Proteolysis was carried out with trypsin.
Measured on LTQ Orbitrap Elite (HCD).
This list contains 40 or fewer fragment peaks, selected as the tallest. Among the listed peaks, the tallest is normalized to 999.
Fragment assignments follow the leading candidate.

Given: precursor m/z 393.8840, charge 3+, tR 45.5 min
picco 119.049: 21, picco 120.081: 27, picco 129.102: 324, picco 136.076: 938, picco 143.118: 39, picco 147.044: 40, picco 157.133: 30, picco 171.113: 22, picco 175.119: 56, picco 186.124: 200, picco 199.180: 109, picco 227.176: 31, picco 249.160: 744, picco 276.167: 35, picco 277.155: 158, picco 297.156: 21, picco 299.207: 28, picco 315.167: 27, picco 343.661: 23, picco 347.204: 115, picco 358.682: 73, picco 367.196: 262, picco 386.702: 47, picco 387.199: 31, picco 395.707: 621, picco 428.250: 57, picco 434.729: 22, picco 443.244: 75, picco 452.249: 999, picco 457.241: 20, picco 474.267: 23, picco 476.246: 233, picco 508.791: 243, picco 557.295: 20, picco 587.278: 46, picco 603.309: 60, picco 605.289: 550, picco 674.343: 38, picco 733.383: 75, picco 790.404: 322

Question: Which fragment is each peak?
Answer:
ion	m/z
y1 +R	175.119
y2 +T	276.167
y3 +A	347.204
y4 +E	476.246
y5 +E	605.289
y6 +K	733.383
y6(2+)	367.196
y7 +G	790.404
y7(2+)	395.707
y8(2+) +L	452.249
y9(2+) +L	508.791
b2 +YL	277.155
y5-18	587.278
y6-17(2+)	358.682
y7-18(2+)	386.702
y8-18(2+)	443.244
a2	249.160
int. LG-28	143.118
int. LG	171.113
int. GK	186.124
int. LL-28	199.180
int. LL	227.176
int. GKE-18	297.156
int. LGK	299.207
int. GKE	315.167
int. LGKE	428.250
Imm-Y	136.076

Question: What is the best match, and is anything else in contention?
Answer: YLLGKEEATR [99%]

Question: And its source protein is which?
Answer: Sequestosome-1 (Sqstm1, Q64337), residues 9 to 18.

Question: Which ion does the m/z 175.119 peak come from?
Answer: mz=175.119; ion=y1; description=the last residue (R), charge 1+

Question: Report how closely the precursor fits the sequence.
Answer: Theoretical m/z 393.8838; mass error +0.5 ppm.

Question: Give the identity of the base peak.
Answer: Assignment for m/z 452.249: y8(2+), i.e. the last 8 residues (LGKEEATR), charge 2+.